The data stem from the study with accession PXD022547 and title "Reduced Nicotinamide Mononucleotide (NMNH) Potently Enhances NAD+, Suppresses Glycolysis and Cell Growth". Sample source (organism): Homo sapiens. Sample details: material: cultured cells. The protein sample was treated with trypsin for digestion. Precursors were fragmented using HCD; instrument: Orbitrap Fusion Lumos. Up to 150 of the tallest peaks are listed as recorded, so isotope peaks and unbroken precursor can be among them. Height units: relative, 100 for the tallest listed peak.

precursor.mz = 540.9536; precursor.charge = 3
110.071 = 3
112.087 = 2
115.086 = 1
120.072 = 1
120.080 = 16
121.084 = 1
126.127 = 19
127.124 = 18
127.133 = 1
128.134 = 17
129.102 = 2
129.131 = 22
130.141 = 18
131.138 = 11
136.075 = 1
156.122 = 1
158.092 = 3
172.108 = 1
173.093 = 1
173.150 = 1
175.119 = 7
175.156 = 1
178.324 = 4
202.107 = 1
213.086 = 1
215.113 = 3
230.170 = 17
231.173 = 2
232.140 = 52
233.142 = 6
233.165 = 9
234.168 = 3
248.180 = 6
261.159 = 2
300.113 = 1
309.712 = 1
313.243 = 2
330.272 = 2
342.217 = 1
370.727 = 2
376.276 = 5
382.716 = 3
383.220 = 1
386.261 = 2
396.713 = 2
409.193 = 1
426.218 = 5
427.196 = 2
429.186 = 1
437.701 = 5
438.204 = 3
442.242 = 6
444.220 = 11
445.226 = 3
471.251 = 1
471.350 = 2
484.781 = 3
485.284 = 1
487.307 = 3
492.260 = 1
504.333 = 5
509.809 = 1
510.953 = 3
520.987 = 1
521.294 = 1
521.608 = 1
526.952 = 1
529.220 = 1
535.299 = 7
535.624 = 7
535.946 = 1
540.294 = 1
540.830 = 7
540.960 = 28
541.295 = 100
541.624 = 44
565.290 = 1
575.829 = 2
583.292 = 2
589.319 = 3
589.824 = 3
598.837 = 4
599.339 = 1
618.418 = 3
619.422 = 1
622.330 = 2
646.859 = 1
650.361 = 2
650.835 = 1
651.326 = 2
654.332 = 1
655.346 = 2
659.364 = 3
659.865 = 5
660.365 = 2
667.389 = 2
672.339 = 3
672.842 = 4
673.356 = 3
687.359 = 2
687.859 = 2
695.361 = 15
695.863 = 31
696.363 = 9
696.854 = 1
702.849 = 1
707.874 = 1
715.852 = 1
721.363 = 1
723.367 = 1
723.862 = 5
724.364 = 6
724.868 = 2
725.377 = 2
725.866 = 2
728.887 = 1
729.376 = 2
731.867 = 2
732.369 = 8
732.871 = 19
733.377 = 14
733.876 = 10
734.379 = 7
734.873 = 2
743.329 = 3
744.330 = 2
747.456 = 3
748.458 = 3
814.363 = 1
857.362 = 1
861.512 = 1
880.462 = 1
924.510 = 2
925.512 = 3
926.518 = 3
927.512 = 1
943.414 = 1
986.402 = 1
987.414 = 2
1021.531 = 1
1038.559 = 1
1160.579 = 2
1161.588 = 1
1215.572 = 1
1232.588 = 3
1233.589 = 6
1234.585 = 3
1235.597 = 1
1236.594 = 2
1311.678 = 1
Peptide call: FLK[TMT6plex]ENC[Carbamidomethyl]RPDGR
Confidence in the match: 0.99
Modifications: a TMT 6/10/11-plex tag on K3 and carbamidomethylation on C6 | Molecular formula: C66[13C]4H114N21[15N]O20S | Protein: Exosome complex component RRP43 (EXOSC8, Q96B26) | Position in protein: 17-27 | Protein's organism: Homo sapiens | Neutral mass: 1619.839 Da | Order taken from the database: F1-L2, N5-C6, P8-D9
Fragment annotation: imm. R-NH3 (112.087) | imm. F (120.080) | imm. F isotope (121.084) | reporter ion (126.127) | reporter ion (127.124) | reporter ion (127.133) | reporter ion (128.134) | reporter ion (129.131) | reporter ion (130.141) | reporter ion (131.138) | y1-NH3 (158.092) | y1 (175.119) | y2-NH3 (215.113) | cleaved tag (230.170) | cleaved tag isotope (231.173) | y2 (232.140) | y2 isotope (233.142) | a2 (233.165) | a2 isotope (234.168) | b2 (261.159) | b3++ (309.712) | y4-NH3 (427.196) | y7-NH3++ (429.186) | y7++ (437.701) | y7++ isotope (438.204) | y4 (444.220) | y4 isotope (445.226) | internal C[Carbamidomethyl]RPD (529.220) | y5-NH3 (583.292) | b7++ (589.319) | b7++ isotope (589.824) | b3 (618.418) | b3 isotope (619.422) | y9-NH3++ (672.339) | y9-NH3++ isotope (672.842) | b9++ (695.361) | y6-NH3 (743.329) | y6-NH3 isotope (744.330) | b4 (747.456) | b4 isotope (748.458) | y7-NH3 (857.362) | y8-NH3 (986.402) | b6 (1021.531)